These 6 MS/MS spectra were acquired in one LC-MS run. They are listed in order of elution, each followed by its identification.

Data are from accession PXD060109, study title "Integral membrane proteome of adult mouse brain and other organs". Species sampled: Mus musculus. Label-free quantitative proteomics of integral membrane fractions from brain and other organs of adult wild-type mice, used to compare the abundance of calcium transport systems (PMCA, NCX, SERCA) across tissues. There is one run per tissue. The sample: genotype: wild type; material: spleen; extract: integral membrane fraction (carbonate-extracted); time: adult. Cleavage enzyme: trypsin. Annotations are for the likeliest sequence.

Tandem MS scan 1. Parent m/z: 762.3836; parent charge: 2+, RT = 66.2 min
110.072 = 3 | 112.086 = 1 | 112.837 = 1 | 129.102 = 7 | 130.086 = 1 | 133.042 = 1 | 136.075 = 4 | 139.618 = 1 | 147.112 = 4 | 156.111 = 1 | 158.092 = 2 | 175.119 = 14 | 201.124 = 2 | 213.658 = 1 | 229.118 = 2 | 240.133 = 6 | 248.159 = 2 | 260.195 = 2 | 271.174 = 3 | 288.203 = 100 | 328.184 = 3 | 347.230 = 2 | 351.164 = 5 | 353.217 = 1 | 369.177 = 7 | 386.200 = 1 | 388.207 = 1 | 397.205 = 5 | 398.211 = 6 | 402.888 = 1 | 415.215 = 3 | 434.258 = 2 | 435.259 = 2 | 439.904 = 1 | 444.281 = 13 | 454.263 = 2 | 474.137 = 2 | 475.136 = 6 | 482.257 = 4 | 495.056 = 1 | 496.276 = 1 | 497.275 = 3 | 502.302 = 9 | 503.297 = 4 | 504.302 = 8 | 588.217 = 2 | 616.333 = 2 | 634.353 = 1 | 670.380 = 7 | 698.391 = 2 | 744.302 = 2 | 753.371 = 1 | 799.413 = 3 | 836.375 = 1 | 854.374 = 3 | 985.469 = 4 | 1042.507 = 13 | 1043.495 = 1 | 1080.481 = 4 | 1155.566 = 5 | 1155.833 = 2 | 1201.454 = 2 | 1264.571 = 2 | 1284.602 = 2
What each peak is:
ion	m/z
y1 +K	147.112
y2 +L	260.195
y3 +S	347.230
y4 +P	444.281
y6 +PE	670.380
y7 +E	799.413
y9 +GE	985.469
y10 +G	1042.507
b2 +(-17.03)-QK	240.133
b3 +E	369.177
b4 +L	482.257
b8	854.374
b10 +PE	1080.481
b12 +PS	1264.571
y1-H2O	129.102
y1-NH3	130.086
b3-H2O	351.164
b8-H2O	836.375
a4	454.263
prec-H2O²⁺	753.371
Top hit: (-17.03)-QKELGGEEPEPSLK
ID confidence: 0.99
Share of listed intensity explained: 30%
Protein match: Arf-GAP with coiled-coil, ANK repeat and PH domain-containing protein 1 (Acap1, Q8K2H4)
Organism: Mus musculus
Observed mass: 1522.753 Da

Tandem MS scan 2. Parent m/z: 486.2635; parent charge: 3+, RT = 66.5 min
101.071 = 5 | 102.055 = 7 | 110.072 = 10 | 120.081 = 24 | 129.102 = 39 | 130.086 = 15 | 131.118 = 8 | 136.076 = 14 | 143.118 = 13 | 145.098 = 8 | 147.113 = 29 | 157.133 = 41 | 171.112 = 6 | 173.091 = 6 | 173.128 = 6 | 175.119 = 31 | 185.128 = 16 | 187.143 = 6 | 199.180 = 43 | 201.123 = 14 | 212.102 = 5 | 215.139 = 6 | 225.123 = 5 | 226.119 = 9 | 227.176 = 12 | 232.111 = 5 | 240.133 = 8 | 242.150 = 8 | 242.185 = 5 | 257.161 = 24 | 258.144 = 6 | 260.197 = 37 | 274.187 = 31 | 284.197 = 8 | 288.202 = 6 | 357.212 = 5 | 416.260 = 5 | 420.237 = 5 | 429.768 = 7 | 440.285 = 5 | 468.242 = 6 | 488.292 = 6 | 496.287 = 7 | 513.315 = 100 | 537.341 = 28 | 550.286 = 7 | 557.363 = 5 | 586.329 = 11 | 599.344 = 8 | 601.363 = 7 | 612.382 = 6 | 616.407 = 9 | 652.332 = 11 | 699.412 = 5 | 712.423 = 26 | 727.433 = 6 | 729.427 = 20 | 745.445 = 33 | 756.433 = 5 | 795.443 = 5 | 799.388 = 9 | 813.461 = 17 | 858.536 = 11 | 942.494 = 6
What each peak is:
ion	m/z
y1 +R	175.119
y2 +I	288.202
y3 +Q	416.260
y4 +P	513.315
y4²⁺	257.161
y5 +V	612.382
y6 +S	699.412
y7 +G	756.433
y8 +G	813.461
y9 +E	942.494
b2 +AI	185.128
y4-NH3	496.287
y8-H2O	795.443
a2	157.133
immonium Q	101.071
immonium E	102.055
Top hit: AIASATEGGSVPQIR
ID confidence: 0.99
Share of listed intensity explained: 32%
Protein match: Apoptosis-inducing factor 1, mitochondrial (Aifm1, Q9Z0X1)
Organism: Mus musculus
Observed mass: 1455.769 Da

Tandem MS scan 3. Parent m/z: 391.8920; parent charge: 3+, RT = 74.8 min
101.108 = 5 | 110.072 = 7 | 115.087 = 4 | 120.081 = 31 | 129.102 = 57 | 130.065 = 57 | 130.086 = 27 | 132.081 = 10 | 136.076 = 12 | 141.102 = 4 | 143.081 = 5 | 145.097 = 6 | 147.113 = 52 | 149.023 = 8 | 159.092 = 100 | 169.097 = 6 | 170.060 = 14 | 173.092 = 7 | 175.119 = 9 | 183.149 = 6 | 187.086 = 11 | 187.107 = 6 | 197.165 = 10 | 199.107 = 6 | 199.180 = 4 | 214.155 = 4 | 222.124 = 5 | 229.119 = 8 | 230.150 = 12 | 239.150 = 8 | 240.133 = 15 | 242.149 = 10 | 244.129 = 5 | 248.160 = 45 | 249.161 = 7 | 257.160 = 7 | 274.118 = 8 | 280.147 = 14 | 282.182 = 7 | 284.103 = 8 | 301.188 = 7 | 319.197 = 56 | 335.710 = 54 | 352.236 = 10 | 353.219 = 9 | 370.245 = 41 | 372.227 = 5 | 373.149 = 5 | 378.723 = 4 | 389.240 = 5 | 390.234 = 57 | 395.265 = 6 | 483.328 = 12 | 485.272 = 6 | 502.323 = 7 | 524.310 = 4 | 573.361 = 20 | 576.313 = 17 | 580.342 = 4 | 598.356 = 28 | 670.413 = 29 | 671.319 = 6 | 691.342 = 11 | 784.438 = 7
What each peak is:
ion	m/z
y1 +K	147.113
y2 +T	248.160
y3 +A	319.197
y4 +A	390.234
y5 +W	576.313
y6 +D	691.342
b2 +KQ	257.160
b3 +I	370.245
b4 +L	483.328
b5 +D	598.356
b6 +W	784.438
y1-H2O	129.102
y1-NH3	130.086
y2-H2O	230.150
y3-H2O	301.188
y4-H2O	372.227
y4-NH3²⁺	187.107
y5-NH3²⁺	280.147
b2-H2O	239.150
b2-NH3	240.133
b2-H2O²⁺	120.081
b3-H2O	352.236
b3-NH3	353.219
b5-H2O	580.342
a1	101.108
internal AA-CO	115.087
internal AA	143.081
internal AT-CO	145.097
internal AT	173.092
internal QI-CO	214.155
internal LD	229.119
internal QI	242.149
internal AAT	244.129
internal DWA	373.149
immonium W	159.092
Top hit: KQILDWAATK
ID confidence: 0.99
Share of listed intensity explained: 67%
Protein match: Endoglin (Eng, Q63961)
Organism: Mus musculus
Observed mass: 1172.654 Da

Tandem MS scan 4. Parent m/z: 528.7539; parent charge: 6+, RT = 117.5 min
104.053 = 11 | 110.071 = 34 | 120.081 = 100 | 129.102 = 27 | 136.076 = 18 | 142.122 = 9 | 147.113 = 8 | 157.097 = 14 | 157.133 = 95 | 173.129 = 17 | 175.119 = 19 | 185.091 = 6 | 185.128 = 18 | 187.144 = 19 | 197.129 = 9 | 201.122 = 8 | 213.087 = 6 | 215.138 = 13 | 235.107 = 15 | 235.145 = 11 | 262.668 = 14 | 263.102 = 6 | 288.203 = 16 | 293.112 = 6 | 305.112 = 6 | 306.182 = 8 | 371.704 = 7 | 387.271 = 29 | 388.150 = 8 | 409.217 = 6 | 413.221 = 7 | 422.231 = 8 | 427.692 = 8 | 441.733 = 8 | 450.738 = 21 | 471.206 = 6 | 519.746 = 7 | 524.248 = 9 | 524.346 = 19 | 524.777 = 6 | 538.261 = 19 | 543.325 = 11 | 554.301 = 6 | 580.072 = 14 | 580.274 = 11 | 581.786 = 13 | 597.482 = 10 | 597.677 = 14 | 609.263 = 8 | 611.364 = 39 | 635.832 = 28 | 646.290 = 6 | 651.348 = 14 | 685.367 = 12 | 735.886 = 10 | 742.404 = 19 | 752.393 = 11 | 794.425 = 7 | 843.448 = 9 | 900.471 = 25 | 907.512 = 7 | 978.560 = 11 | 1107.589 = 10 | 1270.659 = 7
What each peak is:
ion	m/z
y1 +R	175.119
y2 +I	288.203
y3 +V	387.271
y4²⁺ +H	262.668
y5 +S	611.364
y5²⁺	306.182
y6 +M	742.404
y6²⁺	371.704
y7 +T	843.448
y7²⁺	422.231
y8 +G	900.471
y8²⁺	450.738
y10²⁺ +DF	581.786
b2 +AI	185.128
y7-H2O²⁺	413.221
y8-H2O²⁺	441.733
a2	157.133
internal SP-CO	157.097
internal IS-CO	173.129
internal SP	185.091
internal IS	201.122
internal PD	213.087
internal DF-CO	235.107
internal DF	263.102
immonium M	104.053
immonium H	110.071
immonium F	120.081
Top hit: AISPDKDNFHFEVKDDFDFGTMSHVIR
ID confidence: 0.90
Share of listed intensity explained: 58%
Protein match: NAD(P) transhydrogenase, mitochondrial (Nnt, Q61941)
Organism: Mus musculus
Observed mass: 3166.480 Da

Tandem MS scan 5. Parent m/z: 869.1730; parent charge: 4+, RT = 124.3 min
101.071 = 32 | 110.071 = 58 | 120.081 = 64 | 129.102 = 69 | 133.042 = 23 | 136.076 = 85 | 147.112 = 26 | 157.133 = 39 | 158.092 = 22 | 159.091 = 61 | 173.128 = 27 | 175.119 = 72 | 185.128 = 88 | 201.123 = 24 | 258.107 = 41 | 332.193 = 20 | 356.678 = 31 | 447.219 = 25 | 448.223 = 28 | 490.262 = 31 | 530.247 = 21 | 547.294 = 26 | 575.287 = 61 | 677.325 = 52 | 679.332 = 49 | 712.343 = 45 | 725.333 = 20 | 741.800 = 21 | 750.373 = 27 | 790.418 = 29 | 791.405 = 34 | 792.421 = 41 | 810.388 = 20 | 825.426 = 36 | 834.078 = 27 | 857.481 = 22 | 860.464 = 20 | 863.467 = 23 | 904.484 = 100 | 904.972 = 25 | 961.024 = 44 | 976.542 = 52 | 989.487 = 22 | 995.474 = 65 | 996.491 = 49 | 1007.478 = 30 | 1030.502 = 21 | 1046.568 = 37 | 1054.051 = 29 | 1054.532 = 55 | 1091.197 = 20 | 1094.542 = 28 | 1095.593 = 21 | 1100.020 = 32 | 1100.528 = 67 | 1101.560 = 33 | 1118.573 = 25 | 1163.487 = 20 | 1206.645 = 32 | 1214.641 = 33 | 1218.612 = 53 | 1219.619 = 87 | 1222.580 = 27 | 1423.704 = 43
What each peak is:
ion	m/z
y1 +R	175.119
y6	575.287
y7 +H	712.343
y7²⁺	356.678
y8 +L	825.426
y10 +LY	1101.560
y11 +I	1214.641
y17²⁺	904.484
y18²⁺ +L	961.024
y20²⁺ +DA	1054.051
y21²⁺ +E	1118.573
b12²⁺	741.800
b30³⁺	1100.528
y16-NH3²⁺	860.464
b7-NH3	725.333
a2	158.092
immonium Q	101.071
immonium H	110.071
immonium Y	136.076
immonium W	159.091
Top hit: NAQGKDQM(+15.99)WYEDALASNHAIILYLHGNAGTR
ID confidence: 0.90
Share of listed intensity explained: 36%
Protein match: Lysophosphatidylserine lipase ABHD12 (Abhd12, Q99LR1)
Organism: Mus musculus
Observed mass: 3472.663 Da

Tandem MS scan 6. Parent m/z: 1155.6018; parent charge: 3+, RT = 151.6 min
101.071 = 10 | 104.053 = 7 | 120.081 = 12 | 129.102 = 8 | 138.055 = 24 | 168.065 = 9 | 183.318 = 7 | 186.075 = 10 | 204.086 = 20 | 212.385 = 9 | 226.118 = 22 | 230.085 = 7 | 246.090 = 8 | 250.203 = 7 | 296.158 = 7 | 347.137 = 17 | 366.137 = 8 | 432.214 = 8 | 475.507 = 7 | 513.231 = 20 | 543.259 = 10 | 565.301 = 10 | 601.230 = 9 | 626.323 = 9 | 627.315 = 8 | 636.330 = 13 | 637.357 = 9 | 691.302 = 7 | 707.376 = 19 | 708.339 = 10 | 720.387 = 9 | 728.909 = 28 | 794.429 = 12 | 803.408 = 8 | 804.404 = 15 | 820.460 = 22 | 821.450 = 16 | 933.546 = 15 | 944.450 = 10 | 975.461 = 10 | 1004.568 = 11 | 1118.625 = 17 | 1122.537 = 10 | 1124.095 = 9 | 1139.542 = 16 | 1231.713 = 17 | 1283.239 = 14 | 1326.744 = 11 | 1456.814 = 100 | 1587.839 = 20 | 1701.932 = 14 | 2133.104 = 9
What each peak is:
ion	m/z
y5	565.301
y6 +A	636.330
y7 +A	707.376
y8 +I	820.460
y9 +I	933.546
y10 +A	1004.568
y11 +N	1118.625
y12 +L	1231.713
y14 +PQ	1456.814
y14²⁺	728.909
y15 +M	1587.839
y15²⁺	794.429
b2 +MN	246.090
b3 +T	347.137
b6 +LTF	708.339
b10	1139.542
y1-H2O	129.102
y14-NH3²⁺	720.387
b5-H2O	543.259
b6-NH3	691.302
b7-H2O	803.408
b7-NH3	804.404
b9-NH3	975.461
b10-NH3	1122.537
internal PQ	226.118
internal PDTAQ	513.231
immonium Q	101.071
immonium M	104.053
immonium F	120.081
Top hit: MNTLTFLGNFPDTAQLLMPQLNAIIAASMSIK
ID confidence: 0.90
Share of listed intensity explained: 66%
Protein match: Formin-like protein 1 (Fmnl1, Q9JL26)
Organism: Mus musculus
Observed mass: 3463.784 Da